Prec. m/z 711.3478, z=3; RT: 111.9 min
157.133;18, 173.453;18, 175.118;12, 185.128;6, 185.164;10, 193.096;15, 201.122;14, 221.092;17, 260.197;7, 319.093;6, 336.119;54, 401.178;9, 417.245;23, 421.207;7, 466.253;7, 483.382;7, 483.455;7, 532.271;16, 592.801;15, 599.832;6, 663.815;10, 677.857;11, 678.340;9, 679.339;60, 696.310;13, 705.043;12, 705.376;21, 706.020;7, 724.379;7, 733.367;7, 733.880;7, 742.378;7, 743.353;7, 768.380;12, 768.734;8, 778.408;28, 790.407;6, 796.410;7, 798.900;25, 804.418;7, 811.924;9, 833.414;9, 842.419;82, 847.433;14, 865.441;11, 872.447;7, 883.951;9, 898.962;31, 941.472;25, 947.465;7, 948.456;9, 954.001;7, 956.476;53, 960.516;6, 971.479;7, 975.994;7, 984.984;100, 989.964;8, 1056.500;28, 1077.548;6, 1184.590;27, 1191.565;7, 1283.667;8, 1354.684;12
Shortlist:
1. YGDLSNQAVKDYVFDIER [0.99]
Modified residues: none
Chemical formula: C95H142N24O32
Calculated mass: 2131.0222 Da
Backbone bonds with an ion: 15 of 17
Organism: Enterocloster hominis
Assigned peaks: y1 at 175.118 | y3 at 417.245 | y4 at 532.271 | y5 at 679.339 | y6 at 778.408 | y7 at 941.472 | y8 at 1056.500 | y9 at 1184.590 | y9++ at 592.801 | y10 at 1283.667 | y11++ at 677.857 | y13++ at 798.900 | y14++ at 842.419 | y15++ at 898.962 | y16++ at 956.476 | y17++ at 984.984 | b2 at 221.092 | b3 at 336.119 | b11 at 1191.565 | y12-NH3++ at 733.367 | y14-H2O++ at 833.414 | y16-H2O++ at 947.465 | a2 at 193.096 | int. LS at 201.122 | int. SNQA at 401.178

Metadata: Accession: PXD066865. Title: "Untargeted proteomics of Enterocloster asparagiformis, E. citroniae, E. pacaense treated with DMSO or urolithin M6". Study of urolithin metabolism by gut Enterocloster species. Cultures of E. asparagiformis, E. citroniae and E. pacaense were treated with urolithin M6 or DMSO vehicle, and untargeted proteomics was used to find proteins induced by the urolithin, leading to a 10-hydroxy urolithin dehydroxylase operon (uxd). The sample: material: cell lysate; treatment: vehicle (DMSO); time: 4 h. Enzymatic digestion was performed using trypsin. Instrument of acquisition: Orbitrap Fusion.